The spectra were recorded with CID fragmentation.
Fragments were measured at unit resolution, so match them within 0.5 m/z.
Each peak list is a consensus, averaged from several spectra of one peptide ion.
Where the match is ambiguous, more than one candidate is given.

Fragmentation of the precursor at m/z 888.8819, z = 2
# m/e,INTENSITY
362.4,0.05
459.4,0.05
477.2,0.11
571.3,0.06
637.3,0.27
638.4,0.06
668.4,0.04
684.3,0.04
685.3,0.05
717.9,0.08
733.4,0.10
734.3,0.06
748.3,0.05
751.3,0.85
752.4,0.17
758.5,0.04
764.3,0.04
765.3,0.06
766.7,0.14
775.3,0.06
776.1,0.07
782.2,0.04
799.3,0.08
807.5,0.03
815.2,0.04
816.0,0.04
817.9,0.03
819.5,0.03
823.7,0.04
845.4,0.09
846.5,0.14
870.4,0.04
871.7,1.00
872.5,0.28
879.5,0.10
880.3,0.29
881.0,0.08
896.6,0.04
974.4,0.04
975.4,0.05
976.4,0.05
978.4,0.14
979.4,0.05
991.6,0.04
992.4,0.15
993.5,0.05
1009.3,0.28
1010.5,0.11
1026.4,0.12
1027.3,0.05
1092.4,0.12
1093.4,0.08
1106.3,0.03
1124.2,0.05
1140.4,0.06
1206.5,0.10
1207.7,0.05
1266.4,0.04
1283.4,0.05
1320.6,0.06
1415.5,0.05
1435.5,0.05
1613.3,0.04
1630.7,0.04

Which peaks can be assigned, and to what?
477.2,y4
637.3,y5
751.3,y6
978.4,y8
1092.4,y9
1206.5,y10
1320.6,y11
717.9,y12²⁺
775.3,y13²⁺
571.3,b5
685.3,b6
799.3,b7
1026.4,b9
1140.4,b10
1415.5,b12
1630.7,b14
668.4,b6-NH3
782.2,b7-NH3
1009.3,b9-NH3
1283.4,b11-NH3
638.4,y5 isotope
752.4,y6 isotope
979.4,y8 isotope
1010.5,b9-NH3 isotope
1027.3,b9 isotope
1093.4,y9 isotope

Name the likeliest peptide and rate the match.
  INDNNNNNINC[+57.0215]DNTK: 0.99

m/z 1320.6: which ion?
mz=1320.6; ion=y11; description=the last 11 residues (NNNNINCDNTK), charge 1+